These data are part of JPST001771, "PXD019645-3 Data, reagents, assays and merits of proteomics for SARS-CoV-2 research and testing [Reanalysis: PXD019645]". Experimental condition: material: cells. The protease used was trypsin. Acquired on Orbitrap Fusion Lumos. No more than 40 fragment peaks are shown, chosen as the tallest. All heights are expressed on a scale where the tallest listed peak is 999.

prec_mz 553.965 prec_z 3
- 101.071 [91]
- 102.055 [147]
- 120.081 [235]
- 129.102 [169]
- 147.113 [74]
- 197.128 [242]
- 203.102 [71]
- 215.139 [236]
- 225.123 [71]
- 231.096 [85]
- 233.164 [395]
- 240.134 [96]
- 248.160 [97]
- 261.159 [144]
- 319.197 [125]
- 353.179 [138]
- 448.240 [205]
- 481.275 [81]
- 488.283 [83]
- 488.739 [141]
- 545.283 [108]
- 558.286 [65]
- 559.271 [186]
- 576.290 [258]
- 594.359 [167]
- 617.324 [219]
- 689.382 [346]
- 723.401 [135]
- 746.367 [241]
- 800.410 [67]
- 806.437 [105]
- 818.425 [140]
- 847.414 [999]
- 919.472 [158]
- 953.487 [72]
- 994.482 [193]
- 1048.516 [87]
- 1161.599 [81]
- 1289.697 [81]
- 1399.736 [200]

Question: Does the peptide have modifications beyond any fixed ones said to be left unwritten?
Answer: None.

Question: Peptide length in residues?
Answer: The peptide is 14 residues long.

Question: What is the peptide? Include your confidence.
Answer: EIQKLETELQEATK (secure)

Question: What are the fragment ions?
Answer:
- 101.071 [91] Imm-Q
- 102.055 [147] a_1+
- 120.081 [235] unknown
- 129.102 [169] y_1-H2O+
- 147.113 [74] y_1+
- 197.128 [242] unknown
- 203.102 [71] int. ET-CO
- 215.139 [236] a_2+
- 225.123 [71] b_2-H2O+
- 231.096 [85] int. ET
- 233.164 [395] unknown
- 240.134 [96] unknown
- 248.160 [97] y_2+
- 261.159 [144] unknown
- 319.197 [125] y_3+
- 353.179 [138] b_3-H2O+
- 448.240 [205] y_4+
- 481.275 [81] b_4-H2O+
- 488.283 [83] unknown
- 488.739 [141] unknown
- 545.283 [108] unknown
- 558.286 [65] y_5-H2O+
- 559.271 [186] y_5-NH3+
- 576.290 [258] unknown
- 594.359 [167] b_5-H2O+
- 617.324 [219] unknown
- 689.382 [346] y_6+
- 723.401 [135] b_6-H2O+
- 746.367 [241] unknown
- 800.410 [67] y_7-H2O+
- 806.437 [105] unknown
- 818.425 [140] y_7+
- 847.414 [999] unknown
- 919.472 [158] y_8+
- 953.487 [72] b_8-H2O+
- 994.482 [193] unknown
- 1048.516 [87] y_9+
- 1161.599 [81] y_10+
- 1289.697 [81] y_11+
- 1399.736 [200] y_12-H2O+

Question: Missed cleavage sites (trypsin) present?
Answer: Number missed: 1, directly after K4.

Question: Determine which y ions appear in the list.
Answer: y1, y2, y3, y4, y6, y7, y8, y9, y10 and y11.

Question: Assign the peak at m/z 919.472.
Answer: The signal at m/z 919.472 is annotated y_8+: the last 8 residues (TELQEATK), charge 1+.